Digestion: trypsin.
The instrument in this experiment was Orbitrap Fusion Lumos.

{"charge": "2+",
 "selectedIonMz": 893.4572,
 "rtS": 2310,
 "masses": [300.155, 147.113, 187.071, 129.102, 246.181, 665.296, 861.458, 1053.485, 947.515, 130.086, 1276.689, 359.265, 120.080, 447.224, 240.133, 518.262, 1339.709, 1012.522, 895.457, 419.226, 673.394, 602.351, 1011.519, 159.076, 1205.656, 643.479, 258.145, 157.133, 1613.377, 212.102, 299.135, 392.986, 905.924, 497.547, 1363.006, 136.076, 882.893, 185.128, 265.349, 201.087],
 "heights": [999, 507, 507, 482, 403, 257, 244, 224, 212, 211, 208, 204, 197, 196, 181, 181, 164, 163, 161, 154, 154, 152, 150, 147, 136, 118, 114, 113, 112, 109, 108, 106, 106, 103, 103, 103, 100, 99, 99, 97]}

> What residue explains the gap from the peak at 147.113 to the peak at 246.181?
The residue matching the gap of 99.068 is valine (V), residue mass 99.068.

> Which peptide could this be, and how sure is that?
1. DALFAEKYDQM(+15.99)VIVK (secure)

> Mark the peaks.
120.080  Imm-F
129.102  y1-18
130.086  y1-17
136.076  Imm-Y
147.113  y1
157.133  int(AL-28)
159.076  a2
185.128  int(AL)
187.071  b2
201.087  int(AE)
240.133  int(EK-18)
246.181  y2
258.145  int(EK)
300.155  b3
359.265  y3
419.226  a4
447.224  b4
518.262  b5
861.458  precursor-64^2
947.515  y8-64
1011.519  y8
1012.522  y8 M+1
1053.485  b9